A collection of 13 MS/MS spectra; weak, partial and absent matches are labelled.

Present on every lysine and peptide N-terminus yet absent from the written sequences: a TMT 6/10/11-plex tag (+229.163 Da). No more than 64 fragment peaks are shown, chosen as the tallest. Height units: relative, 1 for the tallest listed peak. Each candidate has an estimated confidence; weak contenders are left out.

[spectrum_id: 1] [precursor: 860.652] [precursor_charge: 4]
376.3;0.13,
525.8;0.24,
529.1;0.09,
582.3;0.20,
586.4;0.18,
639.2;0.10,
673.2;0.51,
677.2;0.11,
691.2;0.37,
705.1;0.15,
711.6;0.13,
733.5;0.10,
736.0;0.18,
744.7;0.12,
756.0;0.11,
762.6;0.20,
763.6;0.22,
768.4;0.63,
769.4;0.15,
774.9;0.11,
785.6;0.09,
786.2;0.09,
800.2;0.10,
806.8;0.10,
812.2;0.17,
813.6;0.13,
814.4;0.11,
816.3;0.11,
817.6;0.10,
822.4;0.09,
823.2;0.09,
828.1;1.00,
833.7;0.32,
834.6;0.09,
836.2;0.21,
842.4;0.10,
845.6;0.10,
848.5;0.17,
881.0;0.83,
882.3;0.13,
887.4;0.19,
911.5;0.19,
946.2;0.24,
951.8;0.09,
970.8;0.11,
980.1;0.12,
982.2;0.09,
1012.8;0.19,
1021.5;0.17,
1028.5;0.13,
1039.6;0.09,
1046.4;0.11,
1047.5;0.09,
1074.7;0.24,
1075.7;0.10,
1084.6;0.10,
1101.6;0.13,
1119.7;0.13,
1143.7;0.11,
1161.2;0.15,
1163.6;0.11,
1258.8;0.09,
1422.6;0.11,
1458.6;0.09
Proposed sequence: APSHSLNNIEENPQPDSNFQQTASGNQQGT [90%]
PTMs: only the fixed ones | Molecular formula: C139[13C]4H220N43[15N]O55 | Theoretical neutral mass: 3438.5875 Da | Protein's organism: Drosophila melanogaster | Observed mass: 3438.579 Da
Matched peaks:
- 525.8: b8^2
- 582.3: b9^2
- 673.2: y7-H2O
- 691.2: y7
- 711.6: b11^2
- 768.4: b12^2
- 822.4: b6
- 881.0: b14^2
- 1021.5: b17-H2O^2
- 1101.6: y11-H2O
- 1161.2: b19^2
- 1163.6: b9

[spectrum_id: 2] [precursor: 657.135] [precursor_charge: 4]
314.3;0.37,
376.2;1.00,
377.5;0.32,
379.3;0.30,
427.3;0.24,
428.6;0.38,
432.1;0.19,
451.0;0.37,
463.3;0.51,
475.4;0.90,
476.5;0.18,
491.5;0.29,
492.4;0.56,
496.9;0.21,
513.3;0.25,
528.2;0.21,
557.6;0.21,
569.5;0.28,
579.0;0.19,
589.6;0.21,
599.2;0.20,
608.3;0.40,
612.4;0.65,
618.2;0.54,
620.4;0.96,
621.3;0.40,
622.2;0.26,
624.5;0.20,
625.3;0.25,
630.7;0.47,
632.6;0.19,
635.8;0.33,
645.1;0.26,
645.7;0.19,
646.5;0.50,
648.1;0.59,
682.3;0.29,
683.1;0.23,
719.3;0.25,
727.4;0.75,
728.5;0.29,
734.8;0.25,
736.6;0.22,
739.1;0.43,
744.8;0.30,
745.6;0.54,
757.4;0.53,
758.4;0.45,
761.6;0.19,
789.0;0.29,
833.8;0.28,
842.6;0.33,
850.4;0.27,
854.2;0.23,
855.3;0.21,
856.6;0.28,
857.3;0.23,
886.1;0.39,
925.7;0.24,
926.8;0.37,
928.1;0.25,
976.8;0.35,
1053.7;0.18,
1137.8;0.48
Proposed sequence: AVLVDESTSKPLAVHQAFVR [98%]
PTMs: only the fixed ones | Molecular formula: C113[13C]8H199N29[15N]2O33 | Theoretical neutral mass: 2624.5056 Da | Protein's organism: Drosophila melanogaster | Observed mass: 2624.511 Da
Matched peaks:
- 492.4: y4
- 513.3: b3
- 528.2: y12^3
- 569.5: y10^2
- 612.4: b4
- 620.4: y5
- 621.3: y5 isotope
- 727.4: b5
- 728.5: b5 isotope
- 744.8: b10^2
- 757.4: y6
- 850.4: b12^2
- 856.6: y7 or b6
- 1137.8: y10

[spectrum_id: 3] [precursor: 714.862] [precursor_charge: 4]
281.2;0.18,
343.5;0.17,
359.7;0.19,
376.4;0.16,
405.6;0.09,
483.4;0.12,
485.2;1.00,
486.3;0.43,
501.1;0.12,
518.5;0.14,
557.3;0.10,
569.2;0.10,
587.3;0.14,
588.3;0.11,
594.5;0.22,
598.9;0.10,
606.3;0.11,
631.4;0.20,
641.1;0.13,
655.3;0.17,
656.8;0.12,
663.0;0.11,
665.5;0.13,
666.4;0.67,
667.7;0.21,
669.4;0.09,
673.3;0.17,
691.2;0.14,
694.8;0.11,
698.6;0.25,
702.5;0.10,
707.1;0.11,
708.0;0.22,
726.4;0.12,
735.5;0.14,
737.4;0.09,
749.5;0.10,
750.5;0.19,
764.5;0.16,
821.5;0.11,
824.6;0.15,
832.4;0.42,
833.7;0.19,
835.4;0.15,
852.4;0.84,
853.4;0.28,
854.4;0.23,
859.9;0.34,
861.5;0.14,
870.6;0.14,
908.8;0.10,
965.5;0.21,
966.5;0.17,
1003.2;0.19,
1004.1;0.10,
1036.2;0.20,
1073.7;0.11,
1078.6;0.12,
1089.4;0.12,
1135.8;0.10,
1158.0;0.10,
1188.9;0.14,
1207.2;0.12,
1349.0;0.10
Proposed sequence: LPPGLGSPYGLS(ph)ATTGLLDAT(ph)PVNR [40%] or LPPGLGS(ph)PYGLSATTGLLDAT(ph)PVNR [30%] or LPPGLGSPY(ph)GLSATTGLLDAT(ph)PVNR [10%] or LPPGLGSPYGLSAT(ph)TGLLDAT(ph)PVNR [10%]
The fragments leave the site open.
Protein's organism: Drosophila melanogaster | Observed mass: 2855.419 Da
Matched peaks (top candidate):
- 343.5: b1
- 483.4: y8^2
- 485.2: y4
- 486.3: y4 isotope
- 594.5: b4
- 666.4: y5
- 669.4: y12^2
- 737.4: y6
- 764.5: b6
- 833.7: b7-H2O
- 835.4: y7-NH3
- 852.4: y7
- 853.4: y7 isotope
- 861.5: b15^2
- 965.5: y8
- 1003.2: b18^2
- 1078.6: y9
- 1135.8: y10

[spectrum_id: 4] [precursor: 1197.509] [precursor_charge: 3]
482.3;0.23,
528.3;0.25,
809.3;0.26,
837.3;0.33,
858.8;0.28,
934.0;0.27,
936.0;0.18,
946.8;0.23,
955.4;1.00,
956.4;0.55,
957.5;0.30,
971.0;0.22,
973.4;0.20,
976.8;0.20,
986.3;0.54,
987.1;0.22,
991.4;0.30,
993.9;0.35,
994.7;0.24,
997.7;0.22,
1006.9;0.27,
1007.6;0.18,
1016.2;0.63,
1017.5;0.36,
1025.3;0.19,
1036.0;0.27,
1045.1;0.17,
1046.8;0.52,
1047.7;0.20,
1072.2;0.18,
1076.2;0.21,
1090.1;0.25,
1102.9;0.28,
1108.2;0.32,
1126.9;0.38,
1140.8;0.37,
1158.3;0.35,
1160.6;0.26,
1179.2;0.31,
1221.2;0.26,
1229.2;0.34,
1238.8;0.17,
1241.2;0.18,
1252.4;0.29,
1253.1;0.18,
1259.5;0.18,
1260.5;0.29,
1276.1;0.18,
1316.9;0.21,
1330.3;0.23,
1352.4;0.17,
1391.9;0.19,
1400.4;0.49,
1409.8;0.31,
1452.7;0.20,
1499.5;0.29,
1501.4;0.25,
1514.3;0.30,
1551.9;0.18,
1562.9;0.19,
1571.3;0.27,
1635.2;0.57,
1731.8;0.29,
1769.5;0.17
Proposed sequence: no peptide assigned
Observed mass: 3589.505 Da

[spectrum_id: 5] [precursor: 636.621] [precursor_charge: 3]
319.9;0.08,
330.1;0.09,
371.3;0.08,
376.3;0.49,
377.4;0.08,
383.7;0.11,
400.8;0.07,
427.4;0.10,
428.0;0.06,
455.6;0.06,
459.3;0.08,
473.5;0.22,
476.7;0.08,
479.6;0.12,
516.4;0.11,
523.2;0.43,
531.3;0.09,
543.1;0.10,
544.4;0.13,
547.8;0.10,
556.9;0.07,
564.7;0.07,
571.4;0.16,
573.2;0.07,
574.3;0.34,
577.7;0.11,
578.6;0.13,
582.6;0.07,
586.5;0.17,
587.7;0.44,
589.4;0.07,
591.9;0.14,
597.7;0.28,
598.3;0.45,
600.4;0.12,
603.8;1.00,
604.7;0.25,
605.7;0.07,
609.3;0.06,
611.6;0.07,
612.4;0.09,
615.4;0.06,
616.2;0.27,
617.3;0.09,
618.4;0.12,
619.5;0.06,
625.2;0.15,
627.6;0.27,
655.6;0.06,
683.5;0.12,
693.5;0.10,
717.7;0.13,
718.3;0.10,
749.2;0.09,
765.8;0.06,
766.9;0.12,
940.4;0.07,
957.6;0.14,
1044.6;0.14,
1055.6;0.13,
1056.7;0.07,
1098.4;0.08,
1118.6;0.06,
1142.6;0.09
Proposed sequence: ATAAGS(ph)GDDSQDM(ox)K [90%]
PTMs: phosphorylation on S6 and oxidation on M13 | Molecular formula: C67[13C]8H125N18[15N]2O33PS | Theoretical neutral mass: 1906.8385 Da | Protein's organism: Drosophila melanogaster | Observed mass: 1906.841 Da
Matched peaks:
- 319.9: y3^2
- 376.3: y1
- 377.4: y1 isotope
- 383.7: y4^2
- 427.4: y5^2
- 473.5: b3
- 479.6: b9-H3PO4^2
- 516.4: a4
- 523.2: y2
- 544.4: b4
- 603.8: p-H3PO4^3
- 693.5: b12^2
- 766.9: b13^2
- 940.4: b8
- 957.6: b9-H3PO4
- 1044.6: b10-H3PO4
- 1055.6: b9
- 1056.7: b9 isotope
- 1142.6: b10

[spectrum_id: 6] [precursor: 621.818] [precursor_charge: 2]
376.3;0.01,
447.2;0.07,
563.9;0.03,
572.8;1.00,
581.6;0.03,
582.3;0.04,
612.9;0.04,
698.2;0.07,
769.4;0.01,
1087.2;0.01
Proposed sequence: GGGGGGGS(ph)AK [80%]
Observed mass: 1241.621 Da
Matched peaks:
- 376.3: y1
- 447.2: y2
- 572.8: p-H3PO4^2
- 612.9: p-H2O^2
- 698.2: b8-H3PO4
- 769.4: b9-H3PO4

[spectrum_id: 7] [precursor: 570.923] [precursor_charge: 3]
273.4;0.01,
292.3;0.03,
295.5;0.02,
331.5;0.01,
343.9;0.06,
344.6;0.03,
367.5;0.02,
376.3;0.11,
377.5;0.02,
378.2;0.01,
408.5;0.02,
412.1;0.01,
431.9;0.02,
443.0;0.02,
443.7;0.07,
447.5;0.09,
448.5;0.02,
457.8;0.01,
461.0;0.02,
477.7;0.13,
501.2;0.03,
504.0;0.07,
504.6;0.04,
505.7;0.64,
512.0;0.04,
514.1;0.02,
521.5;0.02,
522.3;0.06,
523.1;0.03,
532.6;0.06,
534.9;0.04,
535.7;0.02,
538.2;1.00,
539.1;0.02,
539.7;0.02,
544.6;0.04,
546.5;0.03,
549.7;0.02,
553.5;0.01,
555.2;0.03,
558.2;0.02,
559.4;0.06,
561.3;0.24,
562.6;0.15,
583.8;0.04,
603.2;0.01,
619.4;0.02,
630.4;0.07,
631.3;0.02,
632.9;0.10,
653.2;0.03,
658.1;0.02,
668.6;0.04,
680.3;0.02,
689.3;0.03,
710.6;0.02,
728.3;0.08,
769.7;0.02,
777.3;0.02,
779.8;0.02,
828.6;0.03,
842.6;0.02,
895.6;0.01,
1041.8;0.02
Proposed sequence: GREDES(ph)S(ph)GGAK [90%]
PTMs: phosphorylation on S6 and phosphorylation on S7 | Molecular formula: C57[13C]8H111N17[15N]2O30P2 | Theoretical neutral mass: 1709.7429 Da | Protein's organism: Drosophila melanogaster | Observed mass: 1709.747 Da
Matched peaks:
- 376.3: y1
- 377.5: y1 isotope
- 447.5: y2
- 448.5: y2 isotope
- 538.2: p-H3PO4^3
- 561.3: y4
- 583.8: b9-H3PO4^2
- 619.4: b10-H3PO4^2
- 630.4: y5-H3PO4
- 631.3: y5-H3PO4 isotope
- 632.9: b9^2
- 728.3: y5

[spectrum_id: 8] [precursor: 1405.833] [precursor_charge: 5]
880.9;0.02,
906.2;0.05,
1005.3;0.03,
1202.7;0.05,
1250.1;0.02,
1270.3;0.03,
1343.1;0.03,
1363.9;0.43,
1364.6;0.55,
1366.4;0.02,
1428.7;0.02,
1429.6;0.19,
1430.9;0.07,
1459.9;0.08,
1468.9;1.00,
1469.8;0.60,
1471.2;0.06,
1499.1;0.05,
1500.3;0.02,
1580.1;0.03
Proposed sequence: unassigned
Observed mass: 7024.129 Da

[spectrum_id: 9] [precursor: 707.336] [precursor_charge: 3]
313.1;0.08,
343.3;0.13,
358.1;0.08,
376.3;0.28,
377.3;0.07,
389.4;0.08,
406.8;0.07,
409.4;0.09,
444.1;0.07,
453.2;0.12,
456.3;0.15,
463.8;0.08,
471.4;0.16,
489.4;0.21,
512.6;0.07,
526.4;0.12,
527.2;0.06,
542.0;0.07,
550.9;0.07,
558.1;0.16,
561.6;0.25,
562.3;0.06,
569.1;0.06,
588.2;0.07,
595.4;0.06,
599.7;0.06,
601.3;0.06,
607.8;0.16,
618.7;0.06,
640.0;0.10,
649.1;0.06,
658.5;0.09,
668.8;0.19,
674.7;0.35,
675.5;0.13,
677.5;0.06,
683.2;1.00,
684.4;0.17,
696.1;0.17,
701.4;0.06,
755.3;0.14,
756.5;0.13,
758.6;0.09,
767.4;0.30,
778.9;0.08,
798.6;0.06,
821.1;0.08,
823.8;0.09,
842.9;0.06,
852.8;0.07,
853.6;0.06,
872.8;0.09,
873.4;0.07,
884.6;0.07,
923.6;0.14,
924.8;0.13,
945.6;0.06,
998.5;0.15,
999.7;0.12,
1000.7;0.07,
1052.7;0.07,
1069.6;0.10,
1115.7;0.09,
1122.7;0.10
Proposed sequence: ETFTSQQANES(ph)VLSNR [95%]
PTMs: phosphorylation on S11 | Molecular formula: C82[13C]4H140N24[15N]O35P | Theoretical neutral mass: 2118.9786 Da | Protein's organism: Drosophila melanogaster | Observed mass: 2118.986 Da
Matched peaks:
- 376.3: y3
- 377.3: y3 isotope
- 471.4: y4-H2O
- 489.4: y4
- 526.4: y9-H2O^2 or b7^2
- 599.7: y10^2
- 683.2: b10^2
- 755.3: y6
- 884.6: y7
- 923.6: b6
- 998.5: y8
- 999.7: y8 isotope
- 1069.6: y9
- 1122.7: b8

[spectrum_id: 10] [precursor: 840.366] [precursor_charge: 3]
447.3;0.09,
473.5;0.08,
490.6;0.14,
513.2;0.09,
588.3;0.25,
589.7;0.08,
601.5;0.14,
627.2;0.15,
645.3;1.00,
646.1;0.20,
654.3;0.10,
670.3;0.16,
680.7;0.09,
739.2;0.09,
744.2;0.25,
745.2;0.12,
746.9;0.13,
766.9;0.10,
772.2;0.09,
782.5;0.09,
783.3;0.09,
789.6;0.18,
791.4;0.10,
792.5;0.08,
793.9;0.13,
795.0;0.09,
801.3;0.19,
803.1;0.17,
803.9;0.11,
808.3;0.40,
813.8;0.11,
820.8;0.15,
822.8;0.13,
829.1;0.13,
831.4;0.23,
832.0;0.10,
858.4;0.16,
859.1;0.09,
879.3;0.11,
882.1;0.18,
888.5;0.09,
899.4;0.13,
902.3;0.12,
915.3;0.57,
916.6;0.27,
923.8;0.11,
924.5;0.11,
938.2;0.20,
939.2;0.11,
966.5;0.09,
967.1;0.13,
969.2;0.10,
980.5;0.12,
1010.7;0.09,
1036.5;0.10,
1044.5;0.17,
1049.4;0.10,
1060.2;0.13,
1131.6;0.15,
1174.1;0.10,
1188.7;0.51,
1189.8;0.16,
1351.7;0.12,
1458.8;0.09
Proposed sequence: AHYS(ph)PDSTYGSEGGGVGGGGGGGAR [95%]
PTMs: phosphorylation on S4 | Molecular formula: C98[13C]4H153N31[15N]O41P | Theoretical neutral mass: 2518.0713 Da | Protein's organism: Drosophila melanogaster | Observed mass: 2518.076 Da
Matched peaks:
- 588.3: y8
- 601.5: b3
- 645.3: y9
- 670.3: b4-H3PO4
- 782.5: b13-H3PO4^2
- 801.3: y11
- 803.1: b12^2
- 831.4: b13^2
- 858.4: y12
- 888.5: b15^2
- 915.3: y13
- 938.2: b16^2
- 966.5: b17^2
- 980.5: b6
- 1044.5: y14
- 1049.4: b7-H2O
- 1060.2: b22-H3PO4^2
- 1131.6: y15
- 1188.7: y16
- 1189.8: y16 isotope
- 1351.7: y17

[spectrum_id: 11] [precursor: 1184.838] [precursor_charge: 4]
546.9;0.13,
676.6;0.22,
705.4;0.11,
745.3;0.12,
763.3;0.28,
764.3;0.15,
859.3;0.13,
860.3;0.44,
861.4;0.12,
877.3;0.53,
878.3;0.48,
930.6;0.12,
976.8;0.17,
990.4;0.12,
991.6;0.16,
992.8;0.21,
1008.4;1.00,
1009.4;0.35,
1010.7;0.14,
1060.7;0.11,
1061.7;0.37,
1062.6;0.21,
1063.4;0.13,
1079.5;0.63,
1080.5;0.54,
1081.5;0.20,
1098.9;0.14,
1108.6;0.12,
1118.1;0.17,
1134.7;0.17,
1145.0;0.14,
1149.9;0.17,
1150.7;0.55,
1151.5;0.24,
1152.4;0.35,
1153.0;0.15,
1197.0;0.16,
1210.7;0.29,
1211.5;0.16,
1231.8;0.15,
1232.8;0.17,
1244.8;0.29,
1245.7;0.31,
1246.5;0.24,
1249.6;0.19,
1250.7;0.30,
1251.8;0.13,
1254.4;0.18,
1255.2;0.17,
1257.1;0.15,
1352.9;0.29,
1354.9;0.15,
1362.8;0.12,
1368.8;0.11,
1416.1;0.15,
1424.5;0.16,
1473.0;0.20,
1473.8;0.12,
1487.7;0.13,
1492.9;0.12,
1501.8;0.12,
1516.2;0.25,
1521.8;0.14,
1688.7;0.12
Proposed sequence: NINDEDLTS(ph)PLKELNGQSPVQLSVDEIVAAMNSEDQER [60%] or NINDEDLTSPLKELNGQS(ph)PVQLSVDEIVAAMNSEDQER [30%] or NINDEDLT(ph)SPLKELNGQSPVQLSVDEIVAAMNSEDQER [5%]
The fragments leave the site open.
Protein's organism: Drosophila melanogaster | Observed mass: 4735.323 Da
Matched peaks (top candidate):
- 745.3: y6-H2O
- 763.3: y6
- 764.3: y6 isotope
- 859.3: y7-H2O
- 877.3: y7
- 930.6: b6
- 990.4: y8-H2O
- 1008.4: y8
- 1009.4: y8 isotope
- 1079.5: y9
- 1080.5: y9 isotope
- 1118.1: b15^2
- 1150.7: y10
- 1151.5: y10 isotope
- 1210.7: b17^2
- 1249.6: y11
- 1362.8: y12
- 1473.0: b22^2
- 1516.2: b23^2
- 1521.8: b11

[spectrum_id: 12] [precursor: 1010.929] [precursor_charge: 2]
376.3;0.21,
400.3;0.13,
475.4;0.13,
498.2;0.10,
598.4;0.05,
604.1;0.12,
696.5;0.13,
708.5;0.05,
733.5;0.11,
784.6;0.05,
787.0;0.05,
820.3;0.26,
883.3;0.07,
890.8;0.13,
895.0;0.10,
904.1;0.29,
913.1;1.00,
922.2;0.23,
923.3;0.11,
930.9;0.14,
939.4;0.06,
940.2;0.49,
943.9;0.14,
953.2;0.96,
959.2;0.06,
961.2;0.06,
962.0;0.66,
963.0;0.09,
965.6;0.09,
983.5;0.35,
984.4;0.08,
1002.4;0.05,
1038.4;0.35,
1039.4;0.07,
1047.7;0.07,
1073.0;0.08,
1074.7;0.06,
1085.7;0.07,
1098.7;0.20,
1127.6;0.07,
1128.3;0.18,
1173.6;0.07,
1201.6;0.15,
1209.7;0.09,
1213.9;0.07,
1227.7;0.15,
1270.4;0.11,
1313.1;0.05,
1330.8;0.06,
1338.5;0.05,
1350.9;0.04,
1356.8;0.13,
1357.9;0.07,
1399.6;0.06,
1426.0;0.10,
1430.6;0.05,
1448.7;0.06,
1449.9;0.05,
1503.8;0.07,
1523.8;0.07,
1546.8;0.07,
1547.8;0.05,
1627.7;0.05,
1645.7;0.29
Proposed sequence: TS(ph)S(ph)EEDYSEEVK [65%] or T(ph)SS(ph)EEDYSEEVK [30%]
The fragments leave the site open.
Protein's organism: Drosophila melanogaster | Observed mass: 2019.843 Da
Matched peaks (top candidate):
- 376.3: y1
- 400.3: b2-H3PO4
- 475.4: y2
- 498.2: b2
- 733.5: y4
- 962.0: p-H3PO4^2
- 965.6: y6-H2O
- 983.5: y6
- 984.4: y6 isotope
- 1038.4: b6
- 1039.4: b6 isotope
- 1098.7: y7
- 1173.6: a7
- 1201.6: b7
- 1209.7: y8-H2O
- 1227.7: y8
- 1270.4: b8-H2O
- 1356.8: y9
- 1357.9: y9 isotope
- 1399.6: b9-H2O
- 1448.7: b10-H3PO4
- 1449.9: b10-H3PO4 isotope
- 1523.8: y10
- 1627.7: b11-H2O
- 1645.7: b11

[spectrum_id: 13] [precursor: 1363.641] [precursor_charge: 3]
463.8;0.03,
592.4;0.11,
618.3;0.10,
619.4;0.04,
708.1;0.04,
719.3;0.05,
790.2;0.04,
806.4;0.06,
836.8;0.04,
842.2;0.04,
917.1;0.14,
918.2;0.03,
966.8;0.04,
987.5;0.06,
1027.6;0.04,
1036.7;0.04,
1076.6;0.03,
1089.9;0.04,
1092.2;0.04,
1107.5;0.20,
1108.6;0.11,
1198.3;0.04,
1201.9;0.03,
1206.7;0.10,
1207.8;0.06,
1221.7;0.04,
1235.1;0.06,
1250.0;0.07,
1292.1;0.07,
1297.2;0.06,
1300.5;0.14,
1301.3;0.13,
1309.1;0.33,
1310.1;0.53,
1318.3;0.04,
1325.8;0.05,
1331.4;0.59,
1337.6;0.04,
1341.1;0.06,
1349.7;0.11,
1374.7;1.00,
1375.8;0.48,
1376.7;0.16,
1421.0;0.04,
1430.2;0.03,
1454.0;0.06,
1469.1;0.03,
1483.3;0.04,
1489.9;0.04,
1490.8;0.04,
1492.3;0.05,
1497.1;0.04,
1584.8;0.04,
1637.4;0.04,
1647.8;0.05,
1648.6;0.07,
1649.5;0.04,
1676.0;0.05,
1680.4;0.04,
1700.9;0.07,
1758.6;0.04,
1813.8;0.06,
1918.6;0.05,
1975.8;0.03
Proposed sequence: TTGETSPQAEKEDS(ph)ANEQSADPAVAAEEDESK [70%] or TTGETS(ph)PQAEKEDSANEQSADPAVAAEEDESK [15%]
The fragments leave the site open.
Observed mass: 4087.901 Da
Matched peaks (top candidate):
- 592.4: y3
- 618.3: b4
- 619.4: b4 isotope
- 719.3: b5
- 806.4: b6
- 917.1: b13^2
- 1107.5: y8
- 1206.7: y9
- 1207.8: y9 isotope
- 1221.7: b18^2
- 1300.5: b20^2
- 1309.1: b21-H3PO4^2
- 1331.4: p-H3PO4^3
- 1374.7: y11
- 1375.8: y11 isotope
- 1489.9: y12
- 1490.8: y12 isotope
- 1584.8: y25-H2O^2
- 1647.8: y14
- 1813.8: b30^2

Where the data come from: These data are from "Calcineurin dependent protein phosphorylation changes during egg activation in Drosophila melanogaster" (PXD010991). Species: Drosophila melanogaster. The study examines how the calcium-activated phosphatase calcineurin regulates protein phosphorylation and abundance during egg stimulation in Drosophila. Mature oocytes and activated unfertilized eggs from control females and from females with germline calcineurin perturbation (CanB2 knockdown or constitutively active CnA) were compared by TMT10plex-labelled global proteomics and TiO2-enriched phosphoproteomics. The sample: material: mature oocytes and activated unfertilized eggs (mixed in TMT set); extract: global proteome (high-pH reversed-phase fractions combined); mixed conditions: control and calcineurin-perturbed germline, oocyte and activated egg. Digestion of the proteins employed trypsin. The mass spectrometer used for acquisition was Orbitrap Fusion. Fragment m/z values are accurate only to about 0.5.